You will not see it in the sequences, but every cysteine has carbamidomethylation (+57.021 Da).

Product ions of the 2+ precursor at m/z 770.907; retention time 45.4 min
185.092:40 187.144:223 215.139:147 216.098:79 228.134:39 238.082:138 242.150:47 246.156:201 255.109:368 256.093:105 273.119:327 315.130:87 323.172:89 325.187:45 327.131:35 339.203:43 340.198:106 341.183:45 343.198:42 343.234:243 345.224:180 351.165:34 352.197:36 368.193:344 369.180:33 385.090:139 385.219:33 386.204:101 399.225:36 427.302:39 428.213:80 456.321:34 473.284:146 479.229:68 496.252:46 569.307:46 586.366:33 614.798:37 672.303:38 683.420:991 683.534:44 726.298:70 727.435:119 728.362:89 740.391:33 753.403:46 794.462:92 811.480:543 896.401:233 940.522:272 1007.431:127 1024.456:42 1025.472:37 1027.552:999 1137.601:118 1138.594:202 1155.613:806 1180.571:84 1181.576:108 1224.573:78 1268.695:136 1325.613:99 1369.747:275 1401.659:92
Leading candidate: [Carbamyl]-QTLQSEQPLQVAR (prob. 0.99)
PTMs: carbamylation on the N-terminus; Elemental formula: C64H109N21O23; Explained intensity: 72%; Backbone bonds with an ion: 11 of 12; Taxon: Homo sapiens; Residues whose order the peaks leave open: A12-R13
Annotated peaks:
185.092 40 none
187.144 223 TL-CO internal
215.139 147 TL internal
216.098 79 QS internal
228.134 39 QV internal
238.082 138 none
242.150 47 LQ internal
246.156 201 y2
255.109 368 b2-H2O
256.093 105 b2-NH3
273.119 327 b2
315.130 87 none
323.172 89 none
325.187 45 TLQ-H2O internal
327.131 35 none
339.203 43 QPL internal
340.198 106 none
341.183 45 none
343.198 42 TLQ internal
343.234 243 none
345.224 180 y3
351.165 34 none
352.197 36 none
368.193 344 b3-H2O
369.180 33 b3-NH3
385.090 139 none
385.219 33 none
386.204 101 b3
399.225 36 none
427.302 39 none
428.213 80 none
456.321 34 none
473.284 146 y4
479.229 68 none
496.252 46 b4-H2O
569.307 46 y10-H2O++
586.366 33 y5
614.798 37 none
672.303 38 none
683.420 991 y6
683.534 44 none
726.298 70 none
727.435 119 none
728.362 89 none
740.391 33 none
753.403 46 none
794.462 92 none
811.480 543 y7
896.401 233 none
940.522 272 y8
1007.431 127 none
1024.456 42 none
1025.472 37 none
1027.552 999 y9
1137.601 118 y10-H2O
1138.594 202 y10-NH3
1155.613 806 y10
1180.571 84 none
1181.576 108 none
1224.573 78 none
1268.695 136 y11
1325.613 99 none
1369.747 275 y12
1401.659 92 none

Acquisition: Source organism: Homo sapiens. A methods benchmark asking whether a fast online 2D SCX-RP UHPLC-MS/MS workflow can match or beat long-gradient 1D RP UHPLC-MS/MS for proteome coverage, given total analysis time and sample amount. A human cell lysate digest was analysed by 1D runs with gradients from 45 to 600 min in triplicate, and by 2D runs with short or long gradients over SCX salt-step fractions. Experimental condition: run type: fraction series; material: cell lysate tryptic digest; method: 2D SCX-RP UHPLC-MS/MS, short gradients; fraction: SCX flow-through. The digesting enzyme was trypsin. Fragmentation was done with HCD.